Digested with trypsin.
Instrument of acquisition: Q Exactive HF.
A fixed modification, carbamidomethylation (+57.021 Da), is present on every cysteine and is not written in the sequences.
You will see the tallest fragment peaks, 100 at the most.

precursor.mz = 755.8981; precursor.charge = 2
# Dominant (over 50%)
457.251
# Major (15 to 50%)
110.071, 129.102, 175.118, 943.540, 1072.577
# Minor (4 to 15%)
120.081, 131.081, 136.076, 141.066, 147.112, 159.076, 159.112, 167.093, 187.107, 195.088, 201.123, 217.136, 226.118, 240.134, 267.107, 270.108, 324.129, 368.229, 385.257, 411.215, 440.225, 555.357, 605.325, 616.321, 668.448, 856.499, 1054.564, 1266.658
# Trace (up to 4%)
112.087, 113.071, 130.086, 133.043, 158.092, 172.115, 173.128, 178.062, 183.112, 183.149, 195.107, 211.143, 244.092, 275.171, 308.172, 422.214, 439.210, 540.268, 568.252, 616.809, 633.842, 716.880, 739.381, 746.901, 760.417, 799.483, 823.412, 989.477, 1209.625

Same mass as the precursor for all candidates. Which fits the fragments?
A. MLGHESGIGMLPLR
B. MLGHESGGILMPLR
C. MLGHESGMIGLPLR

C - MLGHESGMIGLPLR. The b and y ions that match come to 12 for A, 12 for B and 14 for C.

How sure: 0.99
Assigned peaks: 110.071: Imm-H | 112.087: Imm-R-NH3 | 158.092: y1-NH3 | 175.118: y1 | 217.136: a2 | 308.172: int(LGH) | 324.129: int(GHE) | 368.229: y3-NH3 | 385.257: y3 | 411.215: a4 | 439.210: b4 | 555.357: y5 | 568.252: b5 | 605.325: y11++ | 633.842: y12++ | 668.448: y6 | 746.901: p-H2O++ | 799.483: y7 | 856.499: y8 | 943.540: y9 | 1054.564: y10-H2O | 1072.577: y10 | 1209.625: y11 | 1266.658: y12